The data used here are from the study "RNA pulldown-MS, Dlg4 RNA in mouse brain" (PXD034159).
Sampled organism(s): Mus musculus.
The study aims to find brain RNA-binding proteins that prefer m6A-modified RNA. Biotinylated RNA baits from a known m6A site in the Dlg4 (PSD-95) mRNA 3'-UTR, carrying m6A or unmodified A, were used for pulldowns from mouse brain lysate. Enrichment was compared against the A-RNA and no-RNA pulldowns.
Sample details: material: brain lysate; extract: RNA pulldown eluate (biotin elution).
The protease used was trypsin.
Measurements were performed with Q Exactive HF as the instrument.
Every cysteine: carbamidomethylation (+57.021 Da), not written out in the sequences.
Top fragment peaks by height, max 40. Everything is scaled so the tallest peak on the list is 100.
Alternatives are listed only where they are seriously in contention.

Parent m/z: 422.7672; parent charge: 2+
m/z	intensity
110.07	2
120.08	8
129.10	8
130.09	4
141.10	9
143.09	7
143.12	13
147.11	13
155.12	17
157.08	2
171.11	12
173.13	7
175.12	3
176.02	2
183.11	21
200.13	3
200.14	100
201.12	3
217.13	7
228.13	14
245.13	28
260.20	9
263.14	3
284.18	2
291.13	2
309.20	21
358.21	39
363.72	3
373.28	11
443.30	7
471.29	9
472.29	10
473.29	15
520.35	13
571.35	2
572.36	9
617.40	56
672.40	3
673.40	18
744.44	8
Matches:
1. NLPFLIK [0.95]
PTMs: none
Elemental formula: C42H69N9O9
Cleavages seen: 5 of 6
Neutral mass: 843.520 Da
Peak assignments:
m/z 120.08: immonium F
m/z 129.10: y1-H2O
m/z 130.09: y1-NH3
m/z 147.11: y1
m/z 200.14: a2
m/z 217.13: int. PF-CO
m/z 228.13: b2
m/z 245.13: int. PF
m/z 260.20: y2
m/z 309.20: y5^2
m/z 358.21: int. LPF
m/z 373.28: y3
m/z 471.29: int. LPFL
m/z 520.35: y4
m/z 617.40: y5